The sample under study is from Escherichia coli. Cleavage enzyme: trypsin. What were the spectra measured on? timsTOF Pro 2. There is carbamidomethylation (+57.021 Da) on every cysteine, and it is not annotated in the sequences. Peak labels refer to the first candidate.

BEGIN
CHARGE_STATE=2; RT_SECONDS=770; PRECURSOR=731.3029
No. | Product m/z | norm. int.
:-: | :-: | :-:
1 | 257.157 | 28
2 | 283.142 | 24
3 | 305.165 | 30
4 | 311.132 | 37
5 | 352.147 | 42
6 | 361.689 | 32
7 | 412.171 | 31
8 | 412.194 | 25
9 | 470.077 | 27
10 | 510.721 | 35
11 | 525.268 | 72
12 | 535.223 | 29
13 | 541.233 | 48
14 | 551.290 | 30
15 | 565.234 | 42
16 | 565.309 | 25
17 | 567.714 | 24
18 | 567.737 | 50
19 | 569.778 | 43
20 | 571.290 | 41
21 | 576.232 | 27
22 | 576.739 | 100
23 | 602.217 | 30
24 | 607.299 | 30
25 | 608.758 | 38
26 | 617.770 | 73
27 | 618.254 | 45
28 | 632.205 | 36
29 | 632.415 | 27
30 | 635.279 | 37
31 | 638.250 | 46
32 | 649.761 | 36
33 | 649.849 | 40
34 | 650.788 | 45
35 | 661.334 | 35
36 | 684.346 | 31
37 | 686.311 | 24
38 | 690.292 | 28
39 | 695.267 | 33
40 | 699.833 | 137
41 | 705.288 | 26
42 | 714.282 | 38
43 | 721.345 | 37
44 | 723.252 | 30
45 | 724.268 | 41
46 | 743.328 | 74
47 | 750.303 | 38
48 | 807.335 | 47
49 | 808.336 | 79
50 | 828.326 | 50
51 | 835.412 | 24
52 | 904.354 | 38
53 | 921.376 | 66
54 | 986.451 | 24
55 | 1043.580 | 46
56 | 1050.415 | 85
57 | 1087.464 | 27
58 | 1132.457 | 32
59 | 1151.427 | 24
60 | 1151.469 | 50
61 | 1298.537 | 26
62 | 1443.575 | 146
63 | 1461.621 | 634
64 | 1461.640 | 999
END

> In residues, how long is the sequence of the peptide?
The peptide has 12 residues.

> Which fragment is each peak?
{"y5+": 635.279, "y6+ +D": 750.303, "y7+ +G": 807.335, "y8+ +N": 921.376, "y9+ +E": 1050.415, "y10+ +T": 1151.469, "y10++": 576.232, "y11+ +F": 1298.537, "y11++": 649.761, "b3+ +YFT": 412.194, "b4+ +E": 541.233, "y5-NH3+": 618.254, "y6-CH4SO+": 686.311, "y8-NH3+": 904.354, "y10-CH4SO+": 1087.464, "y10-NH3++": 567.714, "y11-CH4SO++": 617.770, "b5-NH3+": 638.250, "b6-NH3+": 695.267, "a2+": 283.142}

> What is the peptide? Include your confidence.
YFTENGDSPM(ox)ER
Estimated confidence: 99%

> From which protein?
Poly(A) polymerase I (pcnB, P0ABF3), residues 282 to 293.

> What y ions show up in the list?
y5, y6, y7, y8, y9, y10 and y11.

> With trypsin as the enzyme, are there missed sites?
Zero missed sites.

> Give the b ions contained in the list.
b3 and b4.